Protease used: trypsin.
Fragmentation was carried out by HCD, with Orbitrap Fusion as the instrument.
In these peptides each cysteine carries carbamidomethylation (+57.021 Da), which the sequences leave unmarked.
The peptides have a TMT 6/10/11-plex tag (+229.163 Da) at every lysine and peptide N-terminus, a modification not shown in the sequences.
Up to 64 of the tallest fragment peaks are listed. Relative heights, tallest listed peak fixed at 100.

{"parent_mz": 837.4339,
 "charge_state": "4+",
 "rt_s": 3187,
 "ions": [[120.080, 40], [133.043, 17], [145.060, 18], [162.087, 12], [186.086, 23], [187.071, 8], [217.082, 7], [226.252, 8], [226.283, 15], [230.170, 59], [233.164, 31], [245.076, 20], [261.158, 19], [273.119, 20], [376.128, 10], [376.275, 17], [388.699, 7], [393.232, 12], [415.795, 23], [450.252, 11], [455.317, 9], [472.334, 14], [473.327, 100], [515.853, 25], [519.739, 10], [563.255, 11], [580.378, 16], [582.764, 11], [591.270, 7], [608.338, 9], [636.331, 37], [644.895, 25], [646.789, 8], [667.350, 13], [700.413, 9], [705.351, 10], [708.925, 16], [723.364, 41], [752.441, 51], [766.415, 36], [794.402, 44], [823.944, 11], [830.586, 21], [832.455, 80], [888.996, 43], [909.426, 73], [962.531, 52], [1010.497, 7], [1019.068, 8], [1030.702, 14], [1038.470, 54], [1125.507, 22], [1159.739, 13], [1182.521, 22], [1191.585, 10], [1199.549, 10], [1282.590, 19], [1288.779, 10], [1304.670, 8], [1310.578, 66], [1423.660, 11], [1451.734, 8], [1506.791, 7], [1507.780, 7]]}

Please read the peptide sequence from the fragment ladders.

The precursor at m/z 837.4339 with charge 4+ has a neutral mass of 3345.706 Da.

Stepping through the y ions from the C-terminus, beginning from water plus a proton (19.018):
y1 376.275: +357.257 = K(+229.16)
y2 473.327: +97.052 = P
y3 830.586: +357.259 = K(+229.16)
y5 1030.702: +200.116 = possibly L/I + S, or T + V
y6 1159.739: +129.037 = E
y7 1288.779: +129.040 = E
End of the y ladder to MH+: 2057.93 = a gap (residues unknown)

b ladder (N-terminus first), start = proton (1.007):
b1 393.232: +392.225 = Y with the terminal +229.16
b2 450.252: +57.020 = G
b3 636.331: +186.079 = W
b4 723.364: +87.033 = S
b5 794.402: +71.038 = A
b6 909.426: +115.024 = D
b7 1038.470: +129.044 = E
b8 1125.507: +87.037 = S
b9 1182.521: +57.014 = G
b10 1310.578: +128.057 = Q
b11 1423.660: +113.082 = L/I

Joining the ladders at b 1423.660 and y 1288.779: 635.28 = a gap (residues unknown)

Combined: YGWSADESGQL{635.28}EE{200.116}KPK. These steps give only the mass of each gap. Each L may be isoleucine.

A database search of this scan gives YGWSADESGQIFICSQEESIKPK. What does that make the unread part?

FIC[Carbamidomethyl]SQ weighs 635.274, for the gap of 635.28.
SI weighs 200.116, for the gap of 200.116.
Whole peptide: calculated 3345.716 Da, measured 3345.706.

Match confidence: 0.99
Fragment matches: 120.080 is immonium F | 133.043 is immonium C(cam) | 145.060 is SG internal | 186.086 is GQ internal | 187.071 is AD internal | 217.082 is ES internal | 230.170 is whole tag | 233.164 is IF-CO internal | 245.076 is DE internal | 261.158 is IF internal | 273.119 is SGQ internal | 376.128 is CSQ internal | 376.275 is y1 | 393.232 is b1 | 415.795 is y3^2+ | 450.252 is b2 | 455.317 is y2-H2O | 472.334 is y4^2+ | 473.327 is y2 | 515.853 is y5^2+ | 580.378 is y6^2+ | 608.338 is a3 | 636.331 is b3 | 644.895 is y7^2+ | 700.413 is y8-NH3^2+ | 705.351 is b4-H2O | 708.925 is y8^2+ | 723.364 is b4 | 752.441 is y9^2+ | 794.402 is b5 | 823.944 is y10-NH3^2+ | 830.586 is y3 | 832.455 is y10^2+ | 888.996 is y11^2+ | 909.426 is b6 | 962.531 is y12^2+ | 1019.068 is y13^2+ | 1030.702 is y5 | 1038.470 is b7 | 1125.507 is b8 | 1159.739 is y6 | 1182.521 is b9 | 1282.590 is a10 | 1288.779 is y7 | 1310.578 is b10 | 1423.660 is b11